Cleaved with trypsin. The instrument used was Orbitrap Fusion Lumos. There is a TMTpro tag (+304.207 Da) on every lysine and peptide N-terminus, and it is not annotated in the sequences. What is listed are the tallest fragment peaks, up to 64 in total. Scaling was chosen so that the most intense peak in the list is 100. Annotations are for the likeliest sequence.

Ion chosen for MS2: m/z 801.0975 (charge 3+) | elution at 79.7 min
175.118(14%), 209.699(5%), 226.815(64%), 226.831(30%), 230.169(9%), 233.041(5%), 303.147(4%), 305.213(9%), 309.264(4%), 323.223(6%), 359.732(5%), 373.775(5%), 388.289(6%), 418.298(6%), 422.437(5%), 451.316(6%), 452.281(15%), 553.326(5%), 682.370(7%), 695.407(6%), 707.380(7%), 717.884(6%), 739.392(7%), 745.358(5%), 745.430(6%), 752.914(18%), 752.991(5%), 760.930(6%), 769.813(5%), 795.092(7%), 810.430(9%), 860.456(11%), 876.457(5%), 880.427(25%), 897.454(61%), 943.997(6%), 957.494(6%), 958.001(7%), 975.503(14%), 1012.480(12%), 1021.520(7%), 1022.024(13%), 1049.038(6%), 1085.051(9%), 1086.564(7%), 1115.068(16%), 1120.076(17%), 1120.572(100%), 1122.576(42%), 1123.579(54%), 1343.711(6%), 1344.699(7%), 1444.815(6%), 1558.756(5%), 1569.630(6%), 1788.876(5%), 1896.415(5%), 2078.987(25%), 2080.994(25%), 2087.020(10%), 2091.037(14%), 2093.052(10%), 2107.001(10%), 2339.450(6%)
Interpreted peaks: y1 (175.118), y6 (707.380), y7 (897.454), y8 (1012.480), y12²⁺ (860.456), y14²⁺ (975.503), b1 (452.281), b2 (553.326), b3 (682.370), b4 (739.392), b5 (810.430), b6 (957.494), b7²⁺ (695.407), b8²⁺ (752.914), b10²⁺ (876.457), b11²⁺ (958.001), b12²⁺ (1022.024), y7-NH3 (880.427), precursor-H2O³⁺ (795.092), intact tag (305.213)
Match: FTEGAFKDW(+3.99)GYQLAR
Estimated confidence: 90%
Other possibilities: none
Modified residues: oxidation to kynurenine on W9; Formula: C99[13C]14H167N23[15N]4O30; Share of listed intensity explained: 30%; Backbone bonds with an ion: 13 of 14; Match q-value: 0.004; Order not shown by the fragments: L13-A14